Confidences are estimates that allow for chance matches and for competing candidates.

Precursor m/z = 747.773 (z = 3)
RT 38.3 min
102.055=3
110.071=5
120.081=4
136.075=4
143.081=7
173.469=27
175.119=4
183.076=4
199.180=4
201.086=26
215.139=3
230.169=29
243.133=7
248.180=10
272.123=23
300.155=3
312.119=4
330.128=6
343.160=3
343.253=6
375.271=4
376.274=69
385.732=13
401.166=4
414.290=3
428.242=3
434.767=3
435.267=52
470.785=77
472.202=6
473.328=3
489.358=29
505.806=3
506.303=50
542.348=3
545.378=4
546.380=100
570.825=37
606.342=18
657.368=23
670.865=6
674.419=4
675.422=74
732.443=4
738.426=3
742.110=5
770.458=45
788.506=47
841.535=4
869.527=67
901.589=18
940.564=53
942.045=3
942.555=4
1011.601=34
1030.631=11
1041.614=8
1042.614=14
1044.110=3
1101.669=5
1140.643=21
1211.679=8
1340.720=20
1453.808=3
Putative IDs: {"[TMT6plex]-LAQDLVAAEAELLEGLK[TMT6plex]": "99%"}
Chemical formula: C95[13C]8H175N21[15N]2O31
Calculated mass: 2240.3033 Da
Matched intensity: 65%
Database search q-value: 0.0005
Protein match: Mediator of RNA polymerase II transcription subunit 4 (MED4, G0S7Z4)
Taxon: Chaetomium thermophilum
Identified fragments: 102.06 (imm. E); 143.08 (AA internal); 183.08 (AE-H2O internal); 201.09 (AE internal); 215.14 (EL-CO internal); 230.17 (tag ion); 243.13 (EL internal); 272.12 (AAE internal); 300.16 (LEG internal); 312.12 (EAE-H2O internal); 330.13 (EAE internal); 343.16 (AAEA internal); 343.25 (b1+); 376.27 (y1+); 401.17 (AEAE internal); 414.29 (b2+); 489.36 (y2+); 542.35 (b3+); 546.38 (y3+); 675.42 (y4+); 770.46 (b5+); 788.51 (y5+); 841.54 (a6+); 869.53 (b6+); 901.59 (y6+); 940.56 (b7+); 1011.60 (b8+); 1030.63 (y7+); 1101.67 (y8+); 1140.64 (b9+); 1211.68 (b10+); 1340.72 (b11+); 1453.81 (b12+)

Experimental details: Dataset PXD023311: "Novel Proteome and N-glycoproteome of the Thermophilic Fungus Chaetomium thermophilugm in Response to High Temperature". The sample was obtained from Thermochaetoides thermophila. Conditions of this sample: strain: CGMCC 3.17990; material: mycelium; medium: CCM medium; time: 3 days growth; temperature: 30, 50 and 55 °C mixed in one TMT set; fraction: 16. The proteins were cleaved with trypsin. These are HCD spectra acquired on Q Exactive Plus.